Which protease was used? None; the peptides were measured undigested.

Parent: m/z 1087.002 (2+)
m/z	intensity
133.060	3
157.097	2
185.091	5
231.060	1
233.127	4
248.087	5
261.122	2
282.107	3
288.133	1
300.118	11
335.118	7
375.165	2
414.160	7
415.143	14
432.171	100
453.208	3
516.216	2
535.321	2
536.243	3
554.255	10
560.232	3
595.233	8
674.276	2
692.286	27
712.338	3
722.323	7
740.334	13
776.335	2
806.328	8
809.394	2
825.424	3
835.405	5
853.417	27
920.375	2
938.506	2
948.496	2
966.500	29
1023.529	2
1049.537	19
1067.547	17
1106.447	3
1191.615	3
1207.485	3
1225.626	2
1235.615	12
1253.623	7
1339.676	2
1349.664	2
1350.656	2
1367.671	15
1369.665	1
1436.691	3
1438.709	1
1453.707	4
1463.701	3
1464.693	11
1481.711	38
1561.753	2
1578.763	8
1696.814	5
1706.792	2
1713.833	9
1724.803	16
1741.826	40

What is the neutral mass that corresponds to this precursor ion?
2171.989 Da, from (m/z − 1.00728) × 2.

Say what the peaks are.
133.060 = y1, 157.097 = int PS-CO, 185.091 = int PS, 231.060 = y2-NH3, 233.127 = int PY-CO, 248.087 = y2, 261.122 = int PY, 282.107 = int PSD-H2O, 288.133 = int TW, 300.118 = int PSD, 335.118 = y3, 375.165 = int NPY, 414.160 = y4-H2O, 415.143 = y4-NH3, 432.171 = y4, 453.208 = b4, 516.216 = int TWNN, 536.243 = b5-H2O, 554.255 = b5, 560.232 = int PYPSD, 595.233 = y5, 674.276 = y6-H2O, 692.286 = y6, 712.338 = a6, 722.323 = b6-H2O, 740.334 = b6, 806.328 = y7, 825.424 = a7, 835.405 = b7-H2O, 853.417 = b7, 920.375 = y8, 938.506 = a8, 948.496 = b8-H2O, 966.500 = b8, 1049.537 = b9-H2O, 1067.547 = b9, 1106.447 = y9, 1225.626 = a10, 1235.615 = b10-H2O, 1253.623 = b10, 1339.676 = a11, 1349.664 = b11-H2O, 1350.656 = b11-H2O+i, 1367.671 = b11, 1463.701 = b12-H2O, 1464.693 = b12-NH3, 1481.711 = b12, 1578.763 = b13, 1713.833 = a14, 1724.803 = b14-NH3, 1741.826 = b14

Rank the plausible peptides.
{"DISHTWLLTWNNPYPSDN": "99%"}

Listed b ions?
b4, b5, b6, b7, b8, b9, b10, b11, b12, b13 and b14.

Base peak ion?
The signal at m/z 432.171 is annotated y4: the last 4 residues (PSDN), charge 1+.

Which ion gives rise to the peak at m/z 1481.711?
Assignment for m/z 1481.711: b12, i.e. the first 12 residues (DISHTWLLTWNN), charge 1+.

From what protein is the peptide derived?
Interleukin 4 receptor (IL4R, A0ABI0NJ24), residues 137 to 154; it is shared, with other genes numbering 1.